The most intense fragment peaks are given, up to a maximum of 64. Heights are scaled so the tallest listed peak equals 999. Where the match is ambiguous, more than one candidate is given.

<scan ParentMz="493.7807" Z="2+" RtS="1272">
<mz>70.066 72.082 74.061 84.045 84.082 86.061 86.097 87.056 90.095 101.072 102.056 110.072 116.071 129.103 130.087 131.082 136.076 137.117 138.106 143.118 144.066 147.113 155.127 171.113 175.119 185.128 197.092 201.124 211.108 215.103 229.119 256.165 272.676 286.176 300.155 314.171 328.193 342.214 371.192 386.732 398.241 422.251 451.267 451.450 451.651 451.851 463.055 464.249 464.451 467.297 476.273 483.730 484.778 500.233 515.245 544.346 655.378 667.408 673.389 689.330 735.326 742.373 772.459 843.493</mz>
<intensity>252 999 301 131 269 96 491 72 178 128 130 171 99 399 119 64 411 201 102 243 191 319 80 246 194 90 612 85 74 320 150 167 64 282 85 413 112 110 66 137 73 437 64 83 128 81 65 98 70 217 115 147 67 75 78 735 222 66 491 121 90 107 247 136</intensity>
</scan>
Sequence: [+42.0106]-TAVEPATKK
ID confidence: almost certain, 99%
Elemental formula: C43H75N11O15; Monoisotopic mass: 985.5444 Da; Mass error: +2.5 ppm; Intensity explained: 67%; Bond coverage: 5 of 8; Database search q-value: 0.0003; Protein: Ribosome biogenesis protein NOP53 (CG1785, Q9W3C2); Position in protein: 2-10; Observed mass: 985.547 Da
Fragment ions: 70.066 = imm(P) | 72.082 = imm(V) | 74.061 = imm(T) | 84.045 = imm(E-H2O) | 84.082 = imm(K-NH3) | 102.056 = imm(E) | 116.071 = a1 | 129.103 = y1-H2O | 130.087 = y1-NH3 | 143.118 = internal AV-CO | 144.066 = b1 | 147.113 = y1 | 171.113 = internal AV | 197.092 = b2-H2O | 201.124 = internal VE-CO | 211.108 = internal VE-H2O | 215.103 = b2 | 229.119 = internal VE | 272.676 = y5++ | 286.176 = a3 | 300.155 = internal AVE | 314.171 = b3 | 328.193 = y6-H2O++ | 386.732 = y7++ | 398.241 = internal PATK | 422.251 = y8++ | 484.778 = precursor-H2O++ | 544.346 = y5 | 655.378 = y6-H2O | 673.389 = y6 | 772.459 = y7 | 843.493 = y8

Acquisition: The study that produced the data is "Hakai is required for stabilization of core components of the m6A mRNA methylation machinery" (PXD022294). Organism of origin: Drosophila melanogaster. Sample details: strain: S2R+; material: cells; silac mix: Hakai knockdown (heavy) vs lacZ control knockdown (light), forward. Digestion: trypsin. Note that the data were acquired on Q Exactive Plus with HCD fragmentation.